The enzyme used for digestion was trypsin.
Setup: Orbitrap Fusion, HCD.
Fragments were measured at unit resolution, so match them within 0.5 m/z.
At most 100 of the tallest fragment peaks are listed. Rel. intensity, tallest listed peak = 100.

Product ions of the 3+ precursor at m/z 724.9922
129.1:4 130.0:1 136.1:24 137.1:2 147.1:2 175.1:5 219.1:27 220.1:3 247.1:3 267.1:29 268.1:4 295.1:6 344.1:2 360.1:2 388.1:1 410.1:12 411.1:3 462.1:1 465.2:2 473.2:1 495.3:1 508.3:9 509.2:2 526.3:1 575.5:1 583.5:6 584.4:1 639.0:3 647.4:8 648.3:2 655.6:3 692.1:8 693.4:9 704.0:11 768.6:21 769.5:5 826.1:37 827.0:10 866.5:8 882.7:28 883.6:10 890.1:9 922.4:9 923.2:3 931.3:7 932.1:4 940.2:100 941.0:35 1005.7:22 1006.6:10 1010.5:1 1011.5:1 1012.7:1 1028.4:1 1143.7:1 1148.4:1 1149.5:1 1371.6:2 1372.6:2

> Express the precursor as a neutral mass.
Take the m/z, subtract 1.00728, multiply what remains by 3, and you get 2171.955 Da.

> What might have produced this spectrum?
YMDLDELQNQGRSDGFER
Est. probability: 0.99

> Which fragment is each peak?
175.1 -> y1, 508.3 -> y4, 866.5 -> y7, 583.5 -> y10 2+, 647.4 -> y11 2+, 704.0 -> y12 2+, 768.6 -> y13 2+, 826.1 -> y14 2+, 882.7 -> y15 2+, 940.2 -> y16 2+, 1005.7 -> y17 2+, 295.1 -> b2, 410.1 -> b3, 693.4 -> y6-NH3, 267.1 -> a2, 136.1 -> immonium Y, 411.1 -> b3 13C, 509.2 -> y4 13C

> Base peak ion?
You are looking at y16 2+ at m/z 940.2, which corresponds to the last 16 residues (DLDELQNQGRSDGFER), charge 2+.

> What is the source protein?
Ubiquitin carboxyl-terminal hydrolase 54 (Usp54, Q8BL06), residues 720 to 737.